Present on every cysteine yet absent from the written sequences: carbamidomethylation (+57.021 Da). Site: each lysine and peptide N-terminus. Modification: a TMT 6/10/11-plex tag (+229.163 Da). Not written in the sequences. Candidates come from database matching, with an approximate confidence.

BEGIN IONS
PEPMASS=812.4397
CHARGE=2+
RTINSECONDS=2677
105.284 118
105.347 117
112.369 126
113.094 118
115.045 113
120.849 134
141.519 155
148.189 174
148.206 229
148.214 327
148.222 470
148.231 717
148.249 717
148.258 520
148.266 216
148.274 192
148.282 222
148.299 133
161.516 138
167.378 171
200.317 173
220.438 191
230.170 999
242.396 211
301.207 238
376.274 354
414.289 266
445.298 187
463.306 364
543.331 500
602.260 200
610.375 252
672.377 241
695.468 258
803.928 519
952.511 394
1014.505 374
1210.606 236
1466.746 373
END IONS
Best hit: AIEENNNFSK [probable]; ALEENNNFSK [unlikely]
Mods: only the fixed ones
Theoretical neutral mass: 1622.8670 Da
Mass error: -1.3 ppm
Intensity explained: 41%
Order not shown by the fragments: none
Peak annotations for the leading candidate:
376.274: y1 +K
463.306: y2 +S
610.375: y3 +F
952.511: y6 +NNN
301.207: b1 +A
414.289: b2 +I
543.331: b3 +E
672.377: b4 +E
1014.505: b7 +NNN
445.298: y2-H2O
803.928: precursor-NH3²⁺
230.170: intact tag

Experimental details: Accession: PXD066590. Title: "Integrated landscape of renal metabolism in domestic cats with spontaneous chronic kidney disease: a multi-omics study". Material from Felis catus was analysed. The peptides result from digestion with trypsin. Tandem mass spectra were obtained on Orbitrap Fusion Lumos.